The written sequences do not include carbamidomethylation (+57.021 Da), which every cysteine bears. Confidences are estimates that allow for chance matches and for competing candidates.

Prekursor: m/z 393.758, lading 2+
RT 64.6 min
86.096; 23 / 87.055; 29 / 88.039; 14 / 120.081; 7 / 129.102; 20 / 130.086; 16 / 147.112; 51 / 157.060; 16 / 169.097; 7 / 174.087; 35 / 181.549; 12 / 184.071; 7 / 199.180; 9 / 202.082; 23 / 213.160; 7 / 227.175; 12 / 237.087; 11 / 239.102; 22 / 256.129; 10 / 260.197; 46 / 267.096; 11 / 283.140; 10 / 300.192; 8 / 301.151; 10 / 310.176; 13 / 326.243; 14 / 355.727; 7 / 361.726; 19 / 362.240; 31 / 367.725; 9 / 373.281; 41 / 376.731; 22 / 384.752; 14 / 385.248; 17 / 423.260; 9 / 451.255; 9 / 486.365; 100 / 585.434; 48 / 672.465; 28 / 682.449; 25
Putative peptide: NSVILLK
Chance of being right: 0.99
Modified residues: none
Molecular formula: C36H67N9O10
Monoisotopic mass: 785.5011 Da
Share of listed intensity explained: 69%
Cleavages seen: 6 of 6
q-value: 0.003
Species: Mus musculus
Observed mass: 785.501 Da
Specificity: one end was not made by the enzyme
Order not shown by the fragments: none
Explained peaks: 86.10 -> immonium L/I, 87.06 -> a1+, 129.10 -> y1-H2O+, 130.09 -> y1-NH3+, 147.11 -> y1+, 174.09 -> a2+, 184.07 -> b2-H2O+, 199.18 -> int. IL-CO, 202.08 -> b2+, 213.16 -> int. VI, 227.18 -> int. IL, 260.20 -> y2+, 283.14 -> b3-H2O+, 300.19 -> int. SVI, 301.15 -> b3+, 326.24 -> int. VIL, 373.28 -> y3+, 384.75 -> prec-H2O++, 385.25 -> prec-NH3++, 486.37 -> y4+, 585.43 -> y5+, 672.47 -> y6+

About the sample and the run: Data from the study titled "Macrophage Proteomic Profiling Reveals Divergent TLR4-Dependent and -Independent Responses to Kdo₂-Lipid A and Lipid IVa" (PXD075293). Organism of origin: Mus musculus. Immortalized mouse bone-marrow-derived macrophages were stimulated with hexa-acylated Kdo2-lipid A or tetra-acylated lipid IVa extracellularly, by transfection, or by Pam3CSK4 priming followed by transfection (non-canonical inflammasome stimulation), and profiled by label-free proteomics. These runs are a pilot comparing acyloxyacyl hydrolase (AOAH) knockout and wild-type macrophages under double stimulation with Kdo2-lipid A. The sample: strain: immortalized bone-marrow-derived macrophages (iBMDM); material: cells; genotype: wild type; treatment: Pam3CSK4 priming then transfected Kdo2-lipid A (double stimulation); time: 6 h priming then 24 h transfection. The proteins underwent trypsin digestion. The peptide ions were fragmented by HCD; the mass spectrometer was LTQ Orbitrap Elite.